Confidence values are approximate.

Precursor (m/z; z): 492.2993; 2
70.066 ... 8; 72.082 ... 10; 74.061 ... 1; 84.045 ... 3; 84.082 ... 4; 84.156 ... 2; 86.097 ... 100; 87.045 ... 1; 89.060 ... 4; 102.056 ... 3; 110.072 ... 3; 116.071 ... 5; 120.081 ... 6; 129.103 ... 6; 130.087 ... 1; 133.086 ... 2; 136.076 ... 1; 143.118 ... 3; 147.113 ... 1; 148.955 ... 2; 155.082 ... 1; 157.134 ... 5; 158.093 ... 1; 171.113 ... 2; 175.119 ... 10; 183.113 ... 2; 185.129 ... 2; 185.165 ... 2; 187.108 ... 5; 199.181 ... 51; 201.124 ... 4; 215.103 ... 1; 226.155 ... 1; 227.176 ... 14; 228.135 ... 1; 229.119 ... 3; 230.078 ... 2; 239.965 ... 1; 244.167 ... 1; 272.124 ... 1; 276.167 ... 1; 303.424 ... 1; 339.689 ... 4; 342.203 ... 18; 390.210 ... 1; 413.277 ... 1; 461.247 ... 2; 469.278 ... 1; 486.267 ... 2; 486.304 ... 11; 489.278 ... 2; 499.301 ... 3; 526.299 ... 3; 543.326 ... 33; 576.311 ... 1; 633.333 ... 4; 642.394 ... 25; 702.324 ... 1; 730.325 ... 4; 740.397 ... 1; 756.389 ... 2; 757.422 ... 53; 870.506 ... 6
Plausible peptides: {"LLDVGPLTR": "confident, 99%"}
Calculated monoisotopic mass: 982.5811 Da | Precursor error: +3.0 ppm | Matched intensity: 79% | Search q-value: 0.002 | From protein: Bifunctional purine biosynthesis protein PurH (purH, A0A0S4KW79) | Protein positions: 353-361 | Observed mass: 982.584 Da
Peaks accounted for: 70.066 (immonium P), 72.082 (immonium V), 74.061 (immonium T), 86.097 (immonium L/I), 155.082 (GP internal), 158.093 (y1-NH3), 175.119 (y1), 187.108 (DV-CO internal), 199.181 (a2), 201.124 (LD-CO internal), 215.103 (DV internal), 227.176 (b2), 229.119 (LD internal), 272.124 (DVG internal), 276.167 (y2), 342.203 (b3), 469.278 (y4-NH3), 486.304 (y4), 526.299 (y5-NH3), 543.326 (y5), 642.394 (y6), 740.397 (y7-NH3), 757.422 (y7), 870.506 (y8)

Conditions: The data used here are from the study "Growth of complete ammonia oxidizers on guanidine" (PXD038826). Source organism: Candidatus Nitrospira inopinata. Digestion enzyme: trypsin. The peptide ions were fragmented by HCD; the mass spectrometer was Q Exactive HF.